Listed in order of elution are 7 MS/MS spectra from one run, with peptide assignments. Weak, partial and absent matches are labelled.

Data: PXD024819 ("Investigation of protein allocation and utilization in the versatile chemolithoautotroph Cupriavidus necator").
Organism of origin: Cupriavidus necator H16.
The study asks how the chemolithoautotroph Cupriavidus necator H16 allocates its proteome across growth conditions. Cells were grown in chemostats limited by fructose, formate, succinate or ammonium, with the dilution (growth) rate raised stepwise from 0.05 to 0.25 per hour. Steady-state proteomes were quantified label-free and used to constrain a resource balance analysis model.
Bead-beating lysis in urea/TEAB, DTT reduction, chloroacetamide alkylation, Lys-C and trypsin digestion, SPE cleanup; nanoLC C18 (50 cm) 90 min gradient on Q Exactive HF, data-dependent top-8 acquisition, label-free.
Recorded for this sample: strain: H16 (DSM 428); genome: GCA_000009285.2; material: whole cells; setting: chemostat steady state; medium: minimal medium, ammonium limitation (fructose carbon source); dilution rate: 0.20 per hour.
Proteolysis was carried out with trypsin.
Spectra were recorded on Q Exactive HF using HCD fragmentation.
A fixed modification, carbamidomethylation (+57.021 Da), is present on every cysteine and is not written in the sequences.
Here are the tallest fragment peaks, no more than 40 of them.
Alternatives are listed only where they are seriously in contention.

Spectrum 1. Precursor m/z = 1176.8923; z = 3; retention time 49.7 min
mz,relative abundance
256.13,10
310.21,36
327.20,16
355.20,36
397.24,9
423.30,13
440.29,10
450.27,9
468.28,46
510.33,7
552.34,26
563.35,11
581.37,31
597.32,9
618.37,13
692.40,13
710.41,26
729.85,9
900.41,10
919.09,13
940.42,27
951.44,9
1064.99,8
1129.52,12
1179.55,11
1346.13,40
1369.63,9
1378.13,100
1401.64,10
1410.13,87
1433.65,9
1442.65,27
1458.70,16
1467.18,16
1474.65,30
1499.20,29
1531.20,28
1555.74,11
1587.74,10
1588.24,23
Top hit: ASPVLLEPMM(diox)AVEVETPEDYTGTVM(ox)GDLSSRR
Posterior probability: 25%
Alternatives: ASPVLLEPM(diox)MAVEVETPEDYTGTVM(ox)GDLSSRR (15%)
Localization is not certain.
Peaks accounted for, assuming the first:
618.37	y5
1458.70	y13
729.85	y13^2
900.41	y16^2
1064.99	y19^2
1129.52	y20^2
1410.13	y25^2
1474.65	y26^2
1531.20	y27^2
1587.74	y28^2
256.13	b3
355.20	b4
468.28	b5
581.37	b6
710.41	b7
1378.13	y25-64^2
1442.65	y26-64^2
1499.20	y27-64^2
1555.74	y28-64^2
450.27	b5-18
563.35	b6-18
692.40	b7-18
327.20	a4
440.29	a5
310.21	PVL internal
397.24	SPVL internal
423.30	PVLL internal
552.34	PVLLE internal
1588.24	y28^2+i

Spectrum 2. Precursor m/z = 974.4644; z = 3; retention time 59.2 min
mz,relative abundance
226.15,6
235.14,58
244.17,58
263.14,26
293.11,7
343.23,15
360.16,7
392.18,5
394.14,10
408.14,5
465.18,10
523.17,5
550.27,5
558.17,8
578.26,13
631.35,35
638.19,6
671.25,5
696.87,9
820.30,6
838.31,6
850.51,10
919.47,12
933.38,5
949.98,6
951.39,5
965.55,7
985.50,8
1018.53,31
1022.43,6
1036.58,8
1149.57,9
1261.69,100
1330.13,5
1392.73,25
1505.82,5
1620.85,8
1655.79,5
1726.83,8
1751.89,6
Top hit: VYEDDDTIAFMDIMPQADGHTLVVPK as its M+1 isotope
Posterior probability: 99%
Peaks accounted for:
244.17	y2
343.23	y3
850.51	y8
965.55	y9
1036.58	y10
1261.69	y12
631.35	y12^2
1392.73	y13
696.87	y13^2
1505.82	y14
1620.85	y15
1751.89	y16
949.98	y17^2
985.50	y18^2
263.14	b2
392.18	b3
838.31	b7
951.39	b8
1022.43	b9
226.15	y2-18
820.30	b7-18
933.38	b8-18
235.14	a2
293.11	YE internal
360.16	MDI internal
394.14	FMD internal
408.14	YED internal
465.18	AFMD internal
523.17	YEDD internal

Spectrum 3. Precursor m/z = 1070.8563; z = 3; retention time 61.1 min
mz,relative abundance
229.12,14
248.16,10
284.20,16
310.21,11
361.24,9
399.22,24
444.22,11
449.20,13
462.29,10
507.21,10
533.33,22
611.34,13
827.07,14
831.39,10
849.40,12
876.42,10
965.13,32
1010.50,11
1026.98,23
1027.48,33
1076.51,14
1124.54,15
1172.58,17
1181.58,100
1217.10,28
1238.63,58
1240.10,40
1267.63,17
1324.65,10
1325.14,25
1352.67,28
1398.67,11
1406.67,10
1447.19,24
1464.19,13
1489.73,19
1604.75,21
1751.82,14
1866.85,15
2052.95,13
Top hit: GILDYN(deam)TAPLVSVDFN(deam)HNPASSTFDATLTK
Posterior probability: 95%
Peaks accounted for:
248.16	y2
361.24	y3
462.29	y4
533.33	y5
1238.63	y12
1352.67	y13
1489.73	y14
1604.75	y15
1751.82	y16
876.42	y16^2
1866.85	y17
2052.95	y19
1026.98	y19^2
1076.51	y20^2
1181.58	y22^2
1217.10	y23^2
1267.63	y24^2
1325.14	y25^2
1406.67	y26^2
1464.19	y27^2
284.20	b3
399.22	b4
849.40	b8
1124.54	y11-17
1172.58	y22-18^2
831.39	b8-18
229.12	LD internal
310.21	PLV internal
449.20	SVDF internal
507.21	LDYN(deam) internal
611.34	PLVSVD internal
1027.48	y19^2+i

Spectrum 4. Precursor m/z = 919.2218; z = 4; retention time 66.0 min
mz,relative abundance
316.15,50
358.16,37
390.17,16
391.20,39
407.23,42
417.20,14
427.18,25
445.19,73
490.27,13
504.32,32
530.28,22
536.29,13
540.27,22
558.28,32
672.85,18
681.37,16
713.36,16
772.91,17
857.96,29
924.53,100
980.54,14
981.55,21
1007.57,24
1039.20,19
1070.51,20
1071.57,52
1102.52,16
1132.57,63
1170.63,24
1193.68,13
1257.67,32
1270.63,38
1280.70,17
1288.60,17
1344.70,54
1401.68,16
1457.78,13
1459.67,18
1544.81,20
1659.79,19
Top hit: SLDEILEQDARPYEWLGLSLSSVM(ox)PAHVIYPK as its M+1 isotope
Posterior probability: 90%
Peaks accounted for:
407.23	y3
924.53	y8
1071.57	y9
536.29	y9^2
1170.63	y10
1257.67	y11
1344.70	y12
672.85	y12^2
1457.78	y13
1544.81	y14
772.91	y14^2
857.96	y16^2
1039.20	y27^3
316.15	b3
445.19	b4
558.28	b5
1270.63	b11
1659.79	b14
1007.57	y9-64
1193.68	y11-64
1280.70	y12-64
427.18	b4-18
540.27	b5-18
417.20	a4
530.28	a5
358.16	LDE internal
390.17	PYE internal
681.37	PAHVIY internal

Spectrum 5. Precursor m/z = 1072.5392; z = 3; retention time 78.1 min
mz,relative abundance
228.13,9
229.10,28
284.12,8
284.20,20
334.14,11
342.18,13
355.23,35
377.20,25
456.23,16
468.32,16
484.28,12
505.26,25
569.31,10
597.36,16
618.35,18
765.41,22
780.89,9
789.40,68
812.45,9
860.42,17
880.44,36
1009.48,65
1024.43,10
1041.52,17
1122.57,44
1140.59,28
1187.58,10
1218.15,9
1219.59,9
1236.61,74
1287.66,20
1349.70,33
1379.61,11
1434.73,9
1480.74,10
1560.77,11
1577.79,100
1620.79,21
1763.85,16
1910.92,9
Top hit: GLIALESQGGDVFFGEPM(ox)LNLEDFIQTEK as its M+2 isotope
Posterior probability: 85%
Peaks accounted for:
377.20	y3
505.26	y4
618.35	y5
765.41	y6
880.44	y7
1009.48	y8
1122.57	y9
1236.61	y10
1349.70	y11
284.20	b3
355.23	b4
468.32	b5
597.36	b6
812.45	b8
1041.52	b11
1140.59	b12
1287.66	b13
1434.73	b14
1620.79	b16
1219.59	y10-17
228.13	LN internal
284.12	GEP internal
334.14	FGE internal

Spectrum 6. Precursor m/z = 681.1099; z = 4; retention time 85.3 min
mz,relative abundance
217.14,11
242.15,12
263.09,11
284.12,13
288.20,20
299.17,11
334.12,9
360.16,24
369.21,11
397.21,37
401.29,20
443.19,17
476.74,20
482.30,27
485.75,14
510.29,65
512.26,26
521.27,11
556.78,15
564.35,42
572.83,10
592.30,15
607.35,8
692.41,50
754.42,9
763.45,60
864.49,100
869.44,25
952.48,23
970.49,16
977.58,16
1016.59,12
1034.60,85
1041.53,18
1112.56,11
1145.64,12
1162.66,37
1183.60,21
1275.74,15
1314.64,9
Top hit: LPDAIPFDTAAAMMLQGLTAQYLIR as its M+1 isotope
Posterior probability: 98%
Peaks accounted for:
288.20	y2
401.29	y3
564.35	y4
692.41	y5
763.45	y6
864.49	y7
977.58	y8
1034.60	y9
1162.66	y10
1275.74	y11
397.21	b4
510.29	b5
607.35	b6
754.42	b7
869.44	b8
970.49	b9
1041.53	b10
1112.56	b11
1183.60	b12
1314.64	b13
1016.59	y9-18
1145.64	y10-17
572.83	y10-18^2
952.48	b9-18
369.21	a4
482.30	a5
242.15	LQ internal
263.09	MM internal
284.12	PDA internal
299.17	LQG internal
334.12	AMM internal
360.16	PFD internal

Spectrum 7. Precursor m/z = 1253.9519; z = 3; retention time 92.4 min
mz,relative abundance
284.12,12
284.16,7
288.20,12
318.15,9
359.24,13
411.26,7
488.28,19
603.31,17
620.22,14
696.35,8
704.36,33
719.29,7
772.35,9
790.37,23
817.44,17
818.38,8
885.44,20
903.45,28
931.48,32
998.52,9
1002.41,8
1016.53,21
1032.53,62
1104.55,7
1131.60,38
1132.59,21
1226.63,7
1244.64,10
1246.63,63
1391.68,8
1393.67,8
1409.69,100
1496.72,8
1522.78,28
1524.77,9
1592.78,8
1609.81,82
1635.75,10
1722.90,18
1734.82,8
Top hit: LITTMDDILDLM(ox)EDVAETISLYDVTNLTDEALR as its M+2 isotope
Posterior probability: 99%
Peaks accounted for:
288.20	y2
359.24	y3
488.28	y4
603.31	y5
704.36	y6
817.44	y7
931.48	y8
1032.53	y9
1131.60	y10
1246.63	y11
1409.69	y12
1522.78	y13
1609.81	y14
1722.90	y15
790.37	b7
903.45	b8
1016.53	b9
1244.64	b11
1391.68	b12
1635.75	b14
1734.82	b15
696.35	y12-18^2
1592.78	y14-17
411.26	b4-18
772.35	b7-18
885.44	b8-18
998.52	b9-18
1226.63	b11-18